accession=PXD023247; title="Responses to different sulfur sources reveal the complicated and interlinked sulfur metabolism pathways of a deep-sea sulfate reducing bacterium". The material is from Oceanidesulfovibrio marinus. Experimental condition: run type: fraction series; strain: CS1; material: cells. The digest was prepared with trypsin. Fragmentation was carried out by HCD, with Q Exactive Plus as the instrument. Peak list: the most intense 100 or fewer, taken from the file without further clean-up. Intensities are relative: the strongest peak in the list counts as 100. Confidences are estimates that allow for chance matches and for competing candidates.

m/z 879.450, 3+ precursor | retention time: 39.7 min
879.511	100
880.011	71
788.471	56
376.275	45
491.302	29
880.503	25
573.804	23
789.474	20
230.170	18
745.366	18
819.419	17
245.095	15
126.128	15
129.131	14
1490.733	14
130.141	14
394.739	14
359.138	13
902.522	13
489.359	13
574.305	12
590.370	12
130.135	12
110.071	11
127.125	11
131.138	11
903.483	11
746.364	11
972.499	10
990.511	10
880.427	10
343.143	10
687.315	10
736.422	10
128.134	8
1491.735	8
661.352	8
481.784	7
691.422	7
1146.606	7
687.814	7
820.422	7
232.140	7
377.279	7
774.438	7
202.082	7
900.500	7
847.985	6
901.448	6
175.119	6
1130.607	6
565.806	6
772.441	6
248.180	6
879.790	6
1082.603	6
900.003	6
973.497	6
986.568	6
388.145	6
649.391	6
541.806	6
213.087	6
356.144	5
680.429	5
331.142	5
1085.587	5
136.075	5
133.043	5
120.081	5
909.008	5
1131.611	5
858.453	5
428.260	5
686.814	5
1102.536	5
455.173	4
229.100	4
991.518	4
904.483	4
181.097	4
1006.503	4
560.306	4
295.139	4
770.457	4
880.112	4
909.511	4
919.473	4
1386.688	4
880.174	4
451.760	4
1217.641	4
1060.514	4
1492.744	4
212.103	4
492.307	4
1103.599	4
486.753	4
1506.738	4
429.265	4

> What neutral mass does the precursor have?
M = (m/z − 1.00728) × 3 = 2635.328 Da.

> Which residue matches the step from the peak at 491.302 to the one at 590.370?
Delta = 99.068; match: valine (V) (residue mass 99.068).

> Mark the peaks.
126.13: tag reporter, 127.13: tag reporter, 128.13: tag reporter, 129.13: tag reporter, 130.14: tag reporter, 130.14: tag reporter, 131.14: tag reporter, 202.08: internal-NS, 212.10: internal-NP, 213.09: internal-DP, 230.17: whole tag, 245.10: internal-PM(ox), 359.14: internal-PM(ox)N, 376.28: y1, 377.28: y1 iso1, 388.15: internal-NSAD, 394.74: y5 2+, 451.76: y6 2+, 491.30: y2, 492.31: y2 iso1, 541.81: y8-CH4SO 2+, 560.31: b3, 573.80: y8 2+, 574.31: y8 2+ iso1, 590.37: y3, 661.35: b4, 691.42: y4, 770.46: y5-H2O, 774.44: b5, 788.47: y5, 789.47: y5 iso1, 902.52: y6, 903.48: b6, 904.48: b6 iso1, 972.50: b7-H2O, 973.50: b7-H2O iso1, 990.51: b7, 991.52: b7 iso1, 1082.60: y8-CH4SO, 1085.59: b8-H2O, 1103.60: b8, 1146.61: y8, 1217.64: b9, 1490.73: b12, 1491.74: b12 iso1, 1492.74: b12 iso2

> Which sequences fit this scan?
(tmt)-AQMTLESINSADPM(ox)NPTVDK(tmt)
ID confidence: near certain